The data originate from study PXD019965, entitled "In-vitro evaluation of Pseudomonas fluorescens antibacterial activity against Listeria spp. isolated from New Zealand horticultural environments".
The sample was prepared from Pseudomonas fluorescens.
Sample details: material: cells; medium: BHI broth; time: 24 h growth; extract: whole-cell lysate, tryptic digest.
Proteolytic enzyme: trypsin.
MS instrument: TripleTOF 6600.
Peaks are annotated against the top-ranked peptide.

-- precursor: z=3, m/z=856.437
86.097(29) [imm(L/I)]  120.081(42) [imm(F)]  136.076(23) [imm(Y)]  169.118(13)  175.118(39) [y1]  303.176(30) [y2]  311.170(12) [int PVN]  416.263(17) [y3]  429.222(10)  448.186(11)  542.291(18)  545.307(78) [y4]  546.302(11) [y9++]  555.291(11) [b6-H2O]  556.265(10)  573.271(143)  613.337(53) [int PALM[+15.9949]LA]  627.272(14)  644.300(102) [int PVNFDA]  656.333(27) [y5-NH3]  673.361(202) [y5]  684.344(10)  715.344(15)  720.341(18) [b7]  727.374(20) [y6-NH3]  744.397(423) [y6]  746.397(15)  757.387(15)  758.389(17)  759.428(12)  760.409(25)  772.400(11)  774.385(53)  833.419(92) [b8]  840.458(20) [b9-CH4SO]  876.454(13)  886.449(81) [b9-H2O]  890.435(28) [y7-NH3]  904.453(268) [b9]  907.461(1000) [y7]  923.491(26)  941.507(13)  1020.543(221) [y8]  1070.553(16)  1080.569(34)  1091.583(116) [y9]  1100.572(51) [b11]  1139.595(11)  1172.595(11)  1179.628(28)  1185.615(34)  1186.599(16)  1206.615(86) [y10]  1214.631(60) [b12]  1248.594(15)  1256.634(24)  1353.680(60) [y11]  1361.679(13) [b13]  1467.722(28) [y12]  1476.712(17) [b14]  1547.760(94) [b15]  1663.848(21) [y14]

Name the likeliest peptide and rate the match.
GSFPALM[+15.9949]LAPVNFDALYAQELQR (almost certain, 99%)

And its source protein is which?
Protein-export protein SecB (secB, Q93TF4), residues 128 to 150.